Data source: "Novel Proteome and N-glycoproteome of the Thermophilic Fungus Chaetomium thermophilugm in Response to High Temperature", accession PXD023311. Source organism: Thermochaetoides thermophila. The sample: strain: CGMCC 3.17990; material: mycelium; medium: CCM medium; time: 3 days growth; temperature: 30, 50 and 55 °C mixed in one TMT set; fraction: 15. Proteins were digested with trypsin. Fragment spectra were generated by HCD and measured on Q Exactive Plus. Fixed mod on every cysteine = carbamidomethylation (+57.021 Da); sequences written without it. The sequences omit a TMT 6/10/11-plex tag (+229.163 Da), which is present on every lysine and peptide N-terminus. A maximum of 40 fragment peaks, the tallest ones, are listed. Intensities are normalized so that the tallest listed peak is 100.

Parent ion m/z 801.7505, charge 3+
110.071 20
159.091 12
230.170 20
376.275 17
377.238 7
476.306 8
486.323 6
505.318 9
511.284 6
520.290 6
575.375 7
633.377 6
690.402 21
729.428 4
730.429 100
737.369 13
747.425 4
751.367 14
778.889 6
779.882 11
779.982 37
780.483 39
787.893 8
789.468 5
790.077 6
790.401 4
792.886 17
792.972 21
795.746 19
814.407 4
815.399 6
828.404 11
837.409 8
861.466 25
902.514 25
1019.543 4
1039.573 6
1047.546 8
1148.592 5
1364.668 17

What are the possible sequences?
FVVDGNWTTDHTAPQEK
ID confidence: 99%
Other possibilities: none close

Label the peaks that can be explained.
{"y1 +K": 376.275, "y2 +E": 505.318, "y3 +Q": 633.377, "y4 +P": 730.429, "y6 +TA": 902.514, "y7 +H": 1039.573, "y7^2": 520.290, "b1 +F": 377.238, "b2 +V": 476.306, "b3 +V": 575.375, "b4 +D": 690.402, "b5 +G": 747.425, "b6 +N": 861.466, "b7 +W": 1047.546, "b8 +T": 1148.592, "b10 +TD": 1364.668, "b11^2 +H": 751.367, "b13^2 +TA": 837.409, "y7-H2O^2": 511.284, "b12-H2O^2": 792.886, "b13-H2O^2": 828.404, "precursor-H2O^3": 795.746, "immonium H": 110.071, "immonium W": 159.091, "tag ion": 230.170}

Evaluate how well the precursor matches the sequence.
+1.0 ppm, based on a calculated m/z of 801.7497.

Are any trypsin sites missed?
No missed cleavages.